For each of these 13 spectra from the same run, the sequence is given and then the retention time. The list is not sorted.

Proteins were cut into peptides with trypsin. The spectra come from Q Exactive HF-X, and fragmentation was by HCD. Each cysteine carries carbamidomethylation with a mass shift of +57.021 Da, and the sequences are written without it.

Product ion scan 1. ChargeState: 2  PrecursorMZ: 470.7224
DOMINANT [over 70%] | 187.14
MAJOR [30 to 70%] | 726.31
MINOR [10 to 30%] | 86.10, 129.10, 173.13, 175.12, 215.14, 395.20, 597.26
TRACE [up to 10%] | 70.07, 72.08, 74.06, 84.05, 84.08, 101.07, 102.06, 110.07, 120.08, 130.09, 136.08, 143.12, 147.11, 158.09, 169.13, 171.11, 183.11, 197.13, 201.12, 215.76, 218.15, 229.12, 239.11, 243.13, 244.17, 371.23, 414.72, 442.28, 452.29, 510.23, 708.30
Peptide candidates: {"TLESDGYR": 0.99}
Peak identities:
74.06 → a1+
84.05 → E-H2O immonium
86.10 → L/I immonium
102.06 → E immonium
136.08 → Y immonium
158.09 → y1-NH3+
175.12 → y1+
187.14 → a2+
197.13 → b2-H2O+
215.14 → b2+
243.13 → internal LE
395.20 → y3+
510.23 → y4+
597.26 → y5+
708.30 → y6-H2O+
726.31 → y6+
Recorded at 26.2 min

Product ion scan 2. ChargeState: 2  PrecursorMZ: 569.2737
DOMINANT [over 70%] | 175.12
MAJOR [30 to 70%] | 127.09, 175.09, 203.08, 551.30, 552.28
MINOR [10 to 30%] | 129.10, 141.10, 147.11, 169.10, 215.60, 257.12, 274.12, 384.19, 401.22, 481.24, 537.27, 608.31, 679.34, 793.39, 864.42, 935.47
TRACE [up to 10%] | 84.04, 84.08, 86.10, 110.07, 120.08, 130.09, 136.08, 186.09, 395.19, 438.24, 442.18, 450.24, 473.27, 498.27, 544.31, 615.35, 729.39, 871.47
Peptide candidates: {"AMAANAASGM(ox)VK": 0.99}
Peak identities:
84.08 → K-NH3 immonium
129.10 → y1-H2O+
130.09 → y1-NH3+
147.11 → y1+
175.09 → a2+
203.08 → b2+
257.12 → internal AAN
274.12 → b3+
442.18 → b5-NH3+
450.24 → y4+
473.27 → y5-CH4SO+
537.27 → y5+
544.31 → y6-CH4SO+
608.31 → y6+
615.35 → y7-CH4SO+
679.34 → y7+
729.39 → y8-CH4SO+
793.39 → y8+
864.42 → y9+
935.47 → y10+
Recorded at 24.6 min

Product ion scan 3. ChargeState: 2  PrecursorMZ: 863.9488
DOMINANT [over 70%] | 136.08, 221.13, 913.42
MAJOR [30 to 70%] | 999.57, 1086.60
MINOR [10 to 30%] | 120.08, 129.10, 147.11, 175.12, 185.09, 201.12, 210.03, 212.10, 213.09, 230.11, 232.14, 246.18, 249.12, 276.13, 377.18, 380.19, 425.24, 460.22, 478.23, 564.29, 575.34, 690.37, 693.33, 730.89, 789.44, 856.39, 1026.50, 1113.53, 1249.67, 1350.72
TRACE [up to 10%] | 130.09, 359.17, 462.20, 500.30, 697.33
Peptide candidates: {"TFQTYSPLVDSIEVK": 0.99}
Peak identities:
120.08 → F immonium
129.10 → y1-H2O+
130.09 → y1-NH3+
136.08 → Y immonium
147.11 → y1+
185.09 → internal SP
201.12 → internal SI
212.10 → internal QT-H2O
221.13 → a2+
230.11 → internal QT
246.18 → y2+
249.12 → b2+
276.13 → internal FQ
359.17 → b3-H2O+
377.18 → b3+
425.24 → internal PLVD
460.22 → b4-H2O+
478.23 → b4+
575.34 → y5+
690.37 → y6+
730.89 → y13-H2O++
789.44 → y7+
999.57 → y9+
1086.60 → y10+
1249.67 → y11+
1350.72 → y12+
Recorded at 74.1 min

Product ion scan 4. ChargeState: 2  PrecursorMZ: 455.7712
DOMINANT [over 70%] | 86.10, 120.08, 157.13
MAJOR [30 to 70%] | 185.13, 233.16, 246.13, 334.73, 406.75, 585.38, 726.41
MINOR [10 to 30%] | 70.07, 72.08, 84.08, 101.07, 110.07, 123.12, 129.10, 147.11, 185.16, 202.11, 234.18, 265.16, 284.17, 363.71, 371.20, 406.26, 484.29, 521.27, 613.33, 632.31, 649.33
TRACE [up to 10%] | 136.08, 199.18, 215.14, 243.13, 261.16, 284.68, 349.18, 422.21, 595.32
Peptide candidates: {"ALLEVTHK": 0.99}
Peak identities:
72.08 → V immonium
84.08 → K-NH3 immonium
86.10 → L/I immonium
110.07 → H immonium
129.10 → y1-H2O+
147.11 → y1+
157.13 → a2+
185.13 → b2+
215.14 → internal LE-CO
243.13 → internal LE
284.17 → y2+
363.71 → y6++
484.29 → y4+
595.32 → y5-H2O+
613.33 → y5+
726.41 → y6+
Recorded at 32.3 min

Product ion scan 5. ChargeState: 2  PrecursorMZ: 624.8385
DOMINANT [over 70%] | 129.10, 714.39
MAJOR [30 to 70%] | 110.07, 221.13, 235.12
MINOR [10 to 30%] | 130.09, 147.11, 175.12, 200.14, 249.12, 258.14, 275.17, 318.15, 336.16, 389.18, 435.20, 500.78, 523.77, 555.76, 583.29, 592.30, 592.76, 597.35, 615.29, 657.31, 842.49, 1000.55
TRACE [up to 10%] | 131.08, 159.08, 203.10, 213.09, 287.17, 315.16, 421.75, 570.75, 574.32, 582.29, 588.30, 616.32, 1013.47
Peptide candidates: {"TFSAKPQSVQR": 0.99}
Peak identities:
175.12 → y1+
221.13 → a2+
249.12 → b2+
287.17 → internal SAK
318.15 → b3-H2O+
336.16 → b3+
389.18 → b4-H2O+
421.75 → y7++
500.78 → y9++
574.32 → y10++
616.32 → precursor-NH3++
714.39 → y6+
842.49 → y7+
1000.55 → y9+
Recorded at 24.3 min

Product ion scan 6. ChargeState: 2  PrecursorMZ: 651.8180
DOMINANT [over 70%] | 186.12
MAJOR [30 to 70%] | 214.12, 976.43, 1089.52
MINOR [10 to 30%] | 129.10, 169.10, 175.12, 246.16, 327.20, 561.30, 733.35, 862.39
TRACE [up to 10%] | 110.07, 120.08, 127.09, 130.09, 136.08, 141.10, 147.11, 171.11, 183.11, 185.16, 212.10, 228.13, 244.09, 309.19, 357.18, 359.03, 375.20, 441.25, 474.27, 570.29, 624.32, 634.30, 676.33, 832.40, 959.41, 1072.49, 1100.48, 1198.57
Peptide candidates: {"NVLNEGDSVEAR": 0.99}
Peak identities:
175.12 → y1+
186.12 → a2+
214.12 → b2+
228.13 → internal LN
244.09 → internal NE
246.16 → y2+
309.19 → b3-H2O+
327.20 → b3+
357.18 → internal LNE
375.20 → y3+
441.25 → b4+
474.27 → y4+
561.30 → y5+
570.29 → b5+
676.33 → y6+
733.35 → y7+
862.39 → y8+
959.41 → y9-NH3+
976.43 → y9+
1072.49 → y10-NH3+
1089.52 → y10+
Recorded at 37.1 min

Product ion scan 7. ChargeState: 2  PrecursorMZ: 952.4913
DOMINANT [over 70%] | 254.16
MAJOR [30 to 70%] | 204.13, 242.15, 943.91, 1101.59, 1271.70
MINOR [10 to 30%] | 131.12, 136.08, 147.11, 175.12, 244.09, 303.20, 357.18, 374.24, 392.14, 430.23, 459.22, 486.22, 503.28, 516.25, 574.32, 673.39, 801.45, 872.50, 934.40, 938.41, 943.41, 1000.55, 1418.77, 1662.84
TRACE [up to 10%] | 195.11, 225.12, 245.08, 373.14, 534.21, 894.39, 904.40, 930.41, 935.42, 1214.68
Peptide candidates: {"LQDEFGLTQAQVAEAVGK": 0.99}
Peak identities:
147.11 → y1+
204.13 → y2+
225.12 → b2-NH3+
242.15 → b2+
244.09 → internal QD
245.08 → internal DE
303.20 → y3+
357.18 → b3+
373.14 → internal QDE
374.24 → y4+
392.14 → internal DEF
486.22 → b4+
503.28 → y5+
574.32 → y6+
673.39 → y7+
801.45 → y8+
1000.55 → y10+
1101.59 → y11+
1214.68 → y12+
1271.70 → y13+
1418.77 → y14+
1662.84 → y16+
Recorded at 71.0 min

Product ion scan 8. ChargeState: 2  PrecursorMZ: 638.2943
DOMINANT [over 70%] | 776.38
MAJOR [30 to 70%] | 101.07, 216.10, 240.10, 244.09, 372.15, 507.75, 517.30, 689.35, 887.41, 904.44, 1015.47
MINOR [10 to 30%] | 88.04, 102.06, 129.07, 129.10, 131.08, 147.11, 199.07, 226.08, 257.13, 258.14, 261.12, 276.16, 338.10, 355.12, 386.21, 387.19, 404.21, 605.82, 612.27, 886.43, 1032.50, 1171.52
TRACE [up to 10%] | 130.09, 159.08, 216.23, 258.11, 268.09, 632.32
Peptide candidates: {"NEQQSGDLQEK": 0.99}
Peak identities:
88.04 → D immonium
101.07 → Q immonium
102.06 → E immonium
129.10 → y1-H2O+
130.09 → y1-NH3+
147.11 → y1+
216.10 → a2+
226.08 → b2-H2O+
240.10 → internal EQ-H2O
244.09 → b2+
257.13 → internal QQ
258.11 → internal EQ
258.14 → y2-H2O+
276.16 → y2+
355.12 → b3-NH3+
372.15 → b3+
386.21 → y3-H2O+
387.19 → y3-NH3+
404.21 → y3+
507.75 → y9-H2O++
517.30 → y4+
632.32 → y5+
689.35 → y6+
776.38 → y7+
886.43 → y8-H2O+
887.41 → y8-NH3+
904.44 → y8+
1015.47 → y9-NH3+
1032.50 → y9+
Recorded at 20.0 min

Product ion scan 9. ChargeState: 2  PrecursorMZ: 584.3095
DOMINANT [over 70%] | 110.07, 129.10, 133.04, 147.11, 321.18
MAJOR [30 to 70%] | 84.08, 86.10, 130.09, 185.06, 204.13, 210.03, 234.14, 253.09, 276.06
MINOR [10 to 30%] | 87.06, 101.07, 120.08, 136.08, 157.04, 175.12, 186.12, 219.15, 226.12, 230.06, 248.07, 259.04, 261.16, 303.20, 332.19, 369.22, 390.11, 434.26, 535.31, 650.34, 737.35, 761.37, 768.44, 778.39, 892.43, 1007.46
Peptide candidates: {"HDNSILGVANK": 0.99}
Peak identities:
84.08 → K-NH3 immonium
86.10 → L/I immonium
87.06 → N immonium
110.07 → H immonium
129.10 → y1-H2O+
130.09 → y1-NH3+
147.11 → y1+
253.09 → b2+
261.16 → y2+
332.19 → y3+
737.35 → b7+
Recorded at 33.0 min

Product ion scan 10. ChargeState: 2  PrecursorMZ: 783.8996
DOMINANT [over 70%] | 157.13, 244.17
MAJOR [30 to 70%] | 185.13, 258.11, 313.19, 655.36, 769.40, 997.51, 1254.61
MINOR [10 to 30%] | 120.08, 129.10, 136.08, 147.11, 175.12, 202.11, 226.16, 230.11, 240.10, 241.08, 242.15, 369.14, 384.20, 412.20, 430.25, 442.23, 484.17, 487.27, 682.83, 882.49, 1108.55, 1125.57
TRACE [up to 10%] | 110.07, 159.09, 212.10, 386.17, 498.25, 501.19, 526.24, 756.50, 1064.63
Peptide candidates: {"ALQEQDINPAGWPK": 0.99}
Peak identities:
129.10 → y1-H2O+
147.11 → y1+
157.13 → a2+
159.09 → W immonium
185.13 → b2+
212.10 → internal NP
226.16 → y2-H2O+
230.11 → internal QE-CO
240.10 → internal QE-H2O
242.15 → internal LQ
244.17 → y2+
258.11 → internal QE
313.19 → b3+
386.17 → internal QEQ
412.20 → internal PAGW
430.25 → y3+
442.23 → b4+
487.27 → y4+
501.19 → internal QEQD
655.36 → y6+
682.83 → y12-H2O++
769.40 → y7+
882.49 → y8+
997.51 → y9+
1108.55 → y10-NH3+
1125.57 → y10+
1254.61 → y11+
Recorded at 59.1 min

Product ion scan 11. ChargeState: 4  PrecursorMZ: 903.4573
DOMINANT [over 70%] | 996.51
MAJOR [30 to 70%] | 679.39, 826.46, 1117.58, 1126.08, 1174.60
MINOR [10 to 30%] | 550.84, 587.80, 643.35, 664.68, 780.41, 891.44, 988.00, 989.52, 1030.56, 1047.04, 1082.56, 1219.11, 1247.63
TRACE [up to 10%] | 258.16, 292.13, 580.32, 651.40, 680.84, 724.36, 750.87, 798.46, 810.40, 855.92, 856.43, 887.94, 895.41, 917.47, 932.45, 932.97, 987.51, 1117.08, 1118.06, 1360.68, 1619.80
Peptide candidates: {"RTPPAGVFYQGWSATPIANGSLGHDIHHPRGDAK": 0.99}
Peak identities:
258.16 → b2+
292.13 → internal YQ
580.32 → b6+
587.80 → b11++
643.35 → y6+
651.40 → a7+
664.68 → y19+++
679.39 → b7+
680.84 → b12++
724.36 → b13++
750.87 → b14-H2O++
780.41 → y7+
798.46 → a8+
810.40 → b15++
826.46 → b8+
855.92 → y16++
856.43 → y16++ isotope
891.44 → y17++
917.47 → y8+
987.51 → y19-H2O++
988.00 → y19-NH3++
989.52 → b9+
996.51 → y19++
1030.56 → y9+
1047.04 → y20++
1082.56 → y21++
1117.58 → b10+
1126.08 → y22++
1174.60 → b11+
1219.11 → y23++
1247.63 → y24++
1360.68 → b12+
1619.80 → b15+
Recorded at 52.4 min

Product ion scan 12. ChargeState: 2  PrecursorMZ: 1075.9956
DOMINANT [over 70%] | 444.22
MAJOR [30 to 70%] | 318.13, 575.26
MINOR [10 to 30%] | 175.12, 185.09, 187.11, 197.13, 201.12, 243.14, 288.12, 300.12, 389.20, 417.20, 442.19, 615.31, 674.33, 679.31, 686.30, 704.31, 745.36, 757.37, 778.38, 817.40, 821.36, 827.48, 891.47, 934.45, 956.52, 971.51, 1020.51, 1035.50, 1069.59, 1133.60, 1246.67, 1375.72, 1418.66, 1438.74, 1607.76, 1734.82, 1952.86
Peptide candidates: {"ADMVDDEELLELVEM(ox)EVR": 0.99}
Peak identities:
175.12 → y1+
615.31 → y5-CH4SO+
679.31 → y5+
778.38 → y6+
891.47 → y7+
956.52 → y8-CH4SO+
1020.51 → y8+
1069.59 → y9-CH4SO+
1133.60 → y9+
1246.67 → y10+
1375.72 → y11+
1734.82 → y14+
Recorded at 105.8 min

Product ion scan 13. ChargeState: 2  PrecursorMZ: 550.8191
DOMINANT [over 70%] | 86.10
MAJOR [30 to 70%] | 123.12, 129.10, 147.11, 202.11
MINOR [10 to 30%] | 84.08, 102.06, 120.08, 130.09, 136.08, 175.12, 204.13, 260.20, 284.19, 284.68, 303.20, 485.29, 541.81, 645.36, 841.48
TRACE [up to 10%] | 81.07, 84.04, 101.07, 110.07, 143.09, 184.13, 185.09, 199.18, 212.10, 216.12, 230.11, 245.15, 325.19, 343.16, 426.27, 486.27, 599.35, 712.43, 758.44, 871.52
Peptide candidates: {"QTLLGGDIVGK": 0.99}
Peak identities:
84.04 → Q-NH3 immonium
84.08 → K-NH3 immonium
86.10 → L/I immonium
101.07 → a1+
129.10 → y1-H2O+
130.09 → y1-NH3+
147.11 → y1+
204.13 → y2+
212.10 → b2-H2O+
230.11 → b2+
303.20 → y3+
325.19 → b3-H2O+
343.16 → internal LGGD
541.81 → precursor-H2O++
645.36 → y7+
758.44 → y8+
871.52 → y9+
Recorded at 54.6 min